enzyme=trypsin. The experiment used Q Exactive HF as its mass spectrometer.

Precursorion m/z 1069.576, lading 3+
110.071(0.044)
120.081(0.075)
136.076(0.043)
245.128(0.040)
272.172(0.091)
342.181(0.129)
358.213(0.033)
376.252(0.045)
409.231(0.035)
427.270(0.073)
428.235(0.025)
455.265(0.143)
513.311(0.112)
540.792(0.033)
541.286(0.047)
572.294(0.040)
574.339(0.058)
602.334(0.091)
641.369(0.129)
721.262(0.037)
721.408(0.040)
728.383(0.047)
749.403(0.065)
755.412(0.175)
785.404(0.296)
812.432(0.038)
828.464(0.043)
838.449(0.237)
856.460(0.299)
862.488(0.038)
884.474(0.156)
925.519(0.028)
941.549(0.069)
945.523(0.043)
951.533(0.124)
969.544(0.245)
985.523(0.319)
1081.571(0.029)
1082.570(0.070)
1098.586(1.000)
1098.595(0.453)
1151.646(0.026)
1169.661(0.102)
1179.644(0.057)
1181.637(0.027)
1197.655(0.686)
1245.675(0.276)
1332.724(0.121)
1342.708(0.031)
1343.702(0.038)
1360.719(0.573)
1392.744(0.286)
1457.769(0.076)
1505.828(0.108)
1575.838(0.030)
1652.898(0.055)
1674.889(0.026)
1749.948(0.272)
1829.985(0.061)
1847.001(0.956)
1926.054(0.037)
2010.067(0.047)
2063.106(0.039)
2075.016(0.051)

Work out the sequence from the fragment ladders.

Charge 3+ and m/z 1069.576 put the neutral mass of the precursor at 3205.706 Da.

y series read C-terminus first; origin at water plus a proton (19.018):
y2 272.172: +253.154 = a gap that could be P + R
y3 409.231: +137.059 = H
y4 572.294: +163.063 = Y
y(n) 728.383: +156.089 = a gap that could be R, or G + V
y(n) 785.404: +57.021 = G
y(n) 884.474: +99.070 = V
y(n) 985.523: +101.049 = T
y(n) 1245.675: +260.152 = a gap that could be F + L/I
y(n) 1392.744: +147.069 = F
y(n) 1505.828: +113.084 = L/I
y(n) 1652.898: +147.070 = F
y(n) 1749.948: +97.050 = P
y(n) 1847.001: +97.053 = P
y(n) 2010.067: +163.066 = Y
What is left from the last y ion to MH+: 1196.65 = a gap, not read here

The b series goes from the N-terminus, and its starting value is a proton (1.007):
b1 376.252: +375.245 = A with the terminal +304.21
b2 513.311: +137.059 = H
b3 641.369: +128.058 = Q
b4 755.412: +114.043 = N
b5 856.460: +101.048 = T
b6 969.544: +113.084 = L/I
b7 1098.586: +129.042 = E
b8 1197.655: +99.069 = V
b9 1360.719: +163.064 = Y
b10 1457.769: +97.050 = P

Partial sequence: (+304.21)-AHQNTLEVYPPFLF{260.152}TVG{156.089}YH{253.154}. L stands for leucine or isoleucine, which have the same mass.

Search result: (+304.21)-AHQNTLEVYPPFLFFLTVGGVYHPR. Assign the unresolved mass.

260.152: FL, 260.152 by calculation
156.089: GV, 156.090 by calculation
253.154: PR, 253.154 by calculation
Peptide mass: 3205.704 Da (calculated).

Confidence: 99%
Peak assignments: 1098.586 -> b7; 1847.001 -> y16; 1197.655 -> b8; 1360.719 -> b9; 985.523 -> y9; 856.460 -> b5; 785.404 -> y7; 1392.744 -> y12; 1245.675 -> y11; 1749.948 -> y15; 969.544 -> b6; 838.449 -> b5-H2O; 755.412 -> b4; 884.474 -> y8; 455.265 -> internal PPFL; 641.369 -> b3; 342.181 -> internal PPF; 951.533 -> b6-H2O; 1332.724 -> a9; 513.311 -> b2; 1505.828 -> y13; 1169.661 -> a8; 272.172 -> y2; 602.334 -> internal PPFLF; 1457.769 -> b10; 120.081 -> imm(F); 941.549 -> a6; 749.403 -> internal PPFLFF; 1829.985 -> y16-NH3; 1179.644 -> b8-H2O; 1652.898 -> y14; 728.383 -> y6; 541.286 -> b7-NH3++; 2010.067 -> y17; 376.252 -> b1; 110.071 -> imm(H); 828.464 -> a5; 136.076 -> imm(Y); 572.294 -> y4; 245.128 -> internal PF; 1343.702 -> b9-NH3; 409.231 -> y3; 358.213 -> internal PFL; 540.792 -> b7-H2O++; 1342.708 -> b9-H2O